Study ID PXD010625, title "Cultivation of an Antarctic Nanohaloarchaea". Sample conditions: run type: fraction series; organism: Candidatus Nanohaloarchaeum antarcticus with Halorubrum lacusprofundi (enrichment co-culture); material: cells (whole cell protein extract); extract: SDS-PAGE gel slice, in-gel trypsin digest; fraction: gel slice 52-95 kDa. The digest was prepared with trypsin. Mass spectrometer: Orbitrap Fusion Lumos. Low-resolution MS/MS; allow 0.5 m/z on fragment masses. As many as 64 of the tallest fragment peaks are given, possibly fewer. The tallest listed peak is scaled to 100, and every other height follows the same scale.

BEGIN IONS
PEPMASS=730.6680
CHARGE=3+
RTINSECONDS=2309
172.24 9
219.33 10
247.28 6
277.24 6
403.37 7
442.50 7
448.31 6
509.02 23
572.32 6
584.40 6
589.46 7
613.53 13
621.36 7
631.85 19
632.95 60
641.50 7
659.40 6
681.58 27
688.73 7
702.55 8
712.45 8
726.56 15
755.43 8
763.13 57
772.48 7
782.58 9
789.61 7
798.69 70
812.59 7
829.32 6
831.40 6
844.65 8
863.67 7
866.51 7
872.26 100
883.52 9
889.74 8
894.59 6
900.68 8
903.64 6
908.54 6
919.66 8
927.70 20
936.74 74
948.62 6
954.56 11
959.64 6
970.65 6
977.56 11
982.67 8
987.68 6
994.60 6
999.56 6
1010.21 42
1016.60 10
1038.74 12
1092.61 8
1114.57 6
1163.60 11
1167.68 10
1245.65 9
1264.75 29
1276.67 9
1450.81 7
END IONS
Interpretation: [+57.0215]-GGFEFAYVMDNLAEERER [more likely than not, 65%]
Neutral mass: 2188.982 Da
Fragment ions: b_2 172.24 | b_4 448.31 | y_8²⁺ or y_12³⁺ 509.02 | y_4-NH3 572.32 | y_4 589.46 | y_10²⁺ 631.85 | y_11²⁺ 681.58 | y_12²⁺ 763.13 | y_6-NH3 772.48 | y_13²⁺ 798.69 | b_7 829.32 | y_14²⁺ 872.26 | y_15-H2O²⁺ 927.70 | y_15²⁺ 936.74 | y_16²⁺ 1010.21 | y_8 1016.60 | y_17²⁺ 1038.74 | y_9-NH3 1114.57 | y_10-NH3 1245.65